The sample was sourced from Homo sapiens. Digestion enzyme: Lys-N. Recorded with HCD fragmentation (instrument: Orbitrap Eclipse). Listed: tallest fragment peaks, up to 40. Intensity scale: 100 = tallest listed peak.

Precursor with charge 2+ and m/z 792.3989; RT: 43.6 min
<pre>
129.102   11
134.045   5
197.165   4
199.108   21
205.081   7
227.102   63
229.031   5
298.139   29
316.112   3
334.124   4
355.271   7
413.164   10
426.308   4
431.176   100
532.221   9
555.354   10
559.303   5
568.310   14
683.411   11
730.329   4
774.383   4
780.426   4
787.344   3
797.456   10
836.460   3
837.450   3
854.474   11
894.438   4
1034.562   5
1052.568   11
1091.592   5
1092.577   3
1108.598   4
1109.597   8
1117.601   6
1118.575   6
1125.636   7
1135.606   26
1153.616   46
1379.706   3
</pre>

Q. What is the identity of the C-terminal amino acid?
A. It is aspartate (D).

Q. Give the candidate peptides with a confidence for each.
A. KIIAEGANGPTTPEAD, 99%

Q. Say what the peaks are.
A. 134.045: y1 | 199.108: internal-PT | 205.081: y2 | 227.102: internal-PE | 298.139: internal-PEA | 316.112: y3-H2O | 334.124: y3 | 355.271: b3 | 413.164: y4-H2O | 426.308: b4 | 431.176: y4 | 532.221: y5 | 555.354: b5 | 568.310: b12-H2O++ | 683.411: b7 | 730.329: y7 | 780.426: b8-NH3 | 787.344: y8 | 797.456: b8 | 836.460: b9-H2O | 837.450: b9-NH3 | 854.474: b9 | 1034.562: b11-H2O | 1052.568: b11 | 1135.606: b12-H2O | 1153.616: b12 | 1379.706: b14

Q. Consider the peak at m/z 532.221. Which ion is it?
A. m/z 532.221 is labelled y5, which refers to the last 5 residues (TPEAD), charge 1+.

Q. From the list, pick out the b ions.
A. b3, b4, b5, b7, b8, b9, b11, b12 and b14.